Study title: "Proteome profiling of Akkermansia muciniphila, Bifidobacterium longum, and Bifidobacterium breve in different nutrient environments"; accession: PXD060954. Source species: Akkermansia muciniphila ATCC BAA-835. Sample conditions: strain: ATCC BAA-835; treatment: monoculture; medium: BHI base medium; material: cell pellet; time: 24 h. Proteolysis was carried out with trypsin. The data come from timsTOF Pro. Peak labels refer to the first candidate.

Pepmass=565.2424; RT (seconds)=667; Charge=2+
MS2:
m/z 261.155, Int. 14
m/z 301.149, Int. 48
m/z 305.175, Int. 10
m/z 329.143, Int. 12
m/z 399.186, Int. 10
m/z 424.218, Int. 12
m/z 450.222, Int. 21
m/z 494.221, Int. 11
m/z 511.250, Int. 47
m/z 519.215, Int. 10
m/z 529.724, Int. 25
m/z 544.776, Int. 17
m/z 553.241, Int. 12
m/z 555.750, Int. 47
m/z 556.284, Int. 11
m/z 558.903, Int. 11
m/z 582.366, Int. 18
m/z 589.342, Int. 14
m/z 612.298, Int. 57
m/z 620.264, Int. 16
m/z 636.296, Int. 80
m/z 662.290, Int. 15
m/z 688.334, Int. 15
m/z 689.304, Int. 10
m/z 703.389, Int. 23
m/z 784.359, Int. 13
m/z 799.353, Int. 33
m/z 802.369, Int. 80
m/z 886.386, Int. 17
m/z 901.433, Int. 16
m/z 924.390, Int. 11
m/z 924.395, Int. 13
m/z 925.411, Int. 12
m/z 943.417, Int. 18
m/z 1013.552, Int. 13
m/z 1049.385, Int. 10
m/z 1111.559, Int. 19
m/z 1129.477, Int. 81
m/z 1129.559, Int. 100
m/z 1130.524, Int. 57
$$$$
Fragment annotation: 450.222 is y4; 636.296 is y5; 799.353 is y6; 886.386 is y7; 943.417 is y8; 529.724 is y9^2; 925.411 is y8-H2O; 1129.477 is p
Peptide matches:
* AN[+0.9840]GSYWDSTK, 0.99
Modified residues: deamidation on N2
Formula: C49H68N12O19
Monoisotopic mass: 1128.4724 Da
Error: -1.9 ppm
Matched intensity: 27%
Cleavages seen: 6 of 9
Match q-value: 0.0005
From protein: Alpha-2-macroglobulin domain protein (Amuc_1565, B2ULJ9)
Protein positions: 1849-1858
Species: Akkermansia muciniphila
Neutral mass: 1128.470 Da
Order not shown by the fragments: D7-K10